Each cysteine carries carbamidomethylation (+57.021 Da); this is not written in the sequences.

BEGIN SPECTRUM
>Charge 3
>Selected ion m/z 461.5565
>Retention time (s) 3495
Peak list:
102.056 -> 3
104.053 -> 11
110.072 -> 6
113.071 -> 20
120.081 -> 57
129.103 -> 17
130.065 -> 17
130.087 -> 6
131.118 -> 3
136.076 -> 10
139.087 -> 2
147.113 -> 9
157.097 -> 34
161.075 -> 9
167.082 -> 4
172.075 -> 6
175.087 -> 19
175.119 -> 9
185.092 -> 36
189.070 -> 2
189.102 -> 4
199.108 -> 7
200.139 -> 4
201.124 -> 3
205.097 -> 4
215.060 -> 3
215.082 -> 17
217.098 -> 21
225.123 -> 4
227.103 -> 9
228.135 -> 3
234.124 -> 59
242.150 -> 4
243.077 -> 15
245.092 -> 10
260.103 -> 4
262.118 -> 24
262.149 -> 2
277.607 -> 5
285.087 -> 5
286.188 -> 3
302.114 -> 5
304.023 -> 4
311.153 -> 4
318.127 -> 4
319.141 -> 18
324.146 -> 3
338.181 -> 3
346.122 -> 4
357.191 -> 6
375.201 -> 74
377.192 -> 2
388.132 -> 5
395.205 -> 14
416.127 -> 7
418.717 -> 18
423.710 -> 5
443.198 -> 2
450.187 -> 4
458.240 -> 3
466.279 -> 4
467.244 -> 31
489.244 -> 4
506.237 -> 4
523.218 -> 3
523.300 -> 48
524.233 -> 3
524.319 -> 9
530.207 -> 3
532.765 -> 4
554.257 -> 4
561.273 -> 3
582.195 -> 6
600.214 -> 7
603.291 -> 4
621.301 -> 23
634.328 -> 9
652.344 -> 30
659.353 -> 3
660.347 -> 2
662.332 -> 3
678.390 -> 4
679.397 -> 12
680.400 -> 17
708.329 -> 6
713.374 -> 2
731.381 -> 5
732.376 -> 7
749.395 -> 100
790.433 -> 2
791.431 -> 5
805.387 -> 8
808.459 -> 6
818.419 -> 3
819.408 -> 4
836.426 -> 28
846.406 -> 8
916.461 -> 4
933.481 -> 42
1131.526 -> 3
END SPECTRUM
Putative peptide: NFGMPSPEGYRK (confidence 99%)
Modified residues: none; Elemental formula: C61H91N17O18S; Precursor mass error: +2.0 ppm; Intensity explained: 67%; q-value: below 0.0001; Protein match: Acetyl-coenzyme A carboxylase carboxyl transferase subunit alpha (accA, A0AAI8MML1); Observed mass: 1381.648 Da
What each peak is: immonium E 102.056; immonium M 104.053; immonium F 120.081; y1-H2O 129.103; y1-NH3 130.087; immonium Y 136.076; y1 147.113; int. PS-CO 157.097; int. GM-CO 161.075; int. PS-H2O 167.082; int. PS 185.092; int. GM 189.070; int. PE-CO 199.108; int. FG 205.097; int. PE 227.103; a2 234.124; b2-NH3 245.092; b2 262.118; y4++ 262.149; y2-NH3 286.188; b3-NH3 302.114; b3 319.141; y6++ 375.201; int. GYR 377.192; y7++ 418.717; b4 450.187; y8-H2O++ 458.240; y3 466.279; y8++ 467.244; int. EGYR 506.237; y4 523.300; b5-NH3 530.207; y9++ 532.765; y10++ 561.273; int. PEGYR 603.291; y5-H2O 634.328; y5 652.344; y6-H2O 731.381; y6-NH3 732.376; y6 749.395; y7-H2O 818.419; y7-NH3 819.408; y7 836.426; y8-NH3 916.461; y8 933.481

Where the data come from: Sample: Helicobacter cinaedi CCUG 18818 = ATCC BAA-847. Proteome of Helicobacter cinaedi strain BAA-847 was profiled under standard culture conditions and after 24 h infection of M1-type macrophages derived from donor blood, to find proteins linked to pathogenicity and foam cell formation. enzyme=trypsin. Analysis was carried out on Q Exactive HF.